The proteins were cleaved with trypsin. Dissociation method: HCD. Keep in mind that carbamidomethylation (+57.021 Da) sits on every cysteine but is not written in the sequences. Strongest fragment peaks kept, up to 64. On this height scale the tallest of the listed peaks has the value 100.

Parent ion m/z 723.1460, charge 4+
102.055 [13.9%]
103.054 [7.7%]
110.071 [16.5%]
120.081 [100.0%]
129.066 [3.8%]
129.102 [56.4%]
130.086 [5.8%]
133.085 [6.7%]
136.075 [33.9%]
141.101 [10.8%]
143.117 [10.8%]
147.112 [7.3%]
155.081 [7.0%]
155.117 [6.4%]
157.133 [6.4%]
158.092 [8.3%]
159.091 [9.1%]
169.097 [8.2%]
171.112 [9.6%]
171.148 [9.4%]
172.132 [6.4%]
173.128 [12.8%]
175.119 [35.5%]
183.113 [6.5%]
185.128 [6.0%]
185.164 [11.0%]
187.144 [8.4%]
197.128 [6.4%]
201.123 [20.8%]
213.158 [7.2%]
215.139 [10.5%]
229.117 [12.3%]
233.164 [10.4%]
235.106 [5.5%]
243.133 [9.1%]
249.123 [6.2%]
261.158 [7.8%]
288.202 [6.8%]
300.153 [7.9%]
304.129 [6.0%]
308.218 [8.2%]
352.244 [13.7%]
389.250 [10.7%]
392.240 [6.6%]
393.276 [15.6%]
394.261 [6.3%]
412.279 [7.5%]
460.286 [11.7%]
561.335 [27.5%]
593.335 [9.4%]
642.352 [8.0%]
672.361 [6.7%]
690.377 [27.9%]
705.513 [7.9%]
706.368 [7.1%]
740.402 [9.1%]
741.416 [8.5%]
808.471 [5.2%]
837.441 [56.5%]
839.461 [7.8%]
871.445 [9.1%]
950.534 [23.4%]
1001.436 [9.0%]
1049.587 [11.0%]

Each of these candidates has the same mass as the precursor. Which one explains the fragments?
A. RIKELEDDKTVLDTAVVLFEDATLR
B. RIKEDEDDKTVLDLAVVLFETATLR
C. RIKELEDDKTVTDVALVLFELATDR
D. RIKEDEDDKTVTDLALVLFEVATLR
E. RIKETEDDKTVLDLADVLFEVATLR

Selected: B, RIKEDEDDKTVLDLAVVLFETATLR. Count of matched b and y ions: 4 for A, 12 for B, 1 for C, 6 for D and 4 for E.

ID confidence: confident, 99%
Assignments: 175.119 = y1, 288.202 = y2, 389.250 = y3, 460.286 = y4, 561.335 = y5, 690.377 = y6, 837.441 = y7, 950.534 = y8, 1049.587 = y9, 642.352 = b5, 1001.436 = b8, 871.445 = b15++, 158.092 = y1-NH3, 672.361 = y6-H2O, 143.117 = AV-CO internal, 157.133 = LA-CO internal, 171.112 = AV internal, 173.128 = TV-CO internal, 183.113 = TV-H2O internal, 185.128 = LA internal, 185.164 = VL-CO internal, 187.144 = TL-CO internal, 197.128 = TL-H2O internal, 201.123 = TV internal, 213.158 = VL internal, 215.139 = TL internal, 229.117 = LD internal, 233.164 = LF-CO internal, 261.158 = LF internal, 300.153 = DLA internal, 102.055 = immonium E, 120.081 = immonium F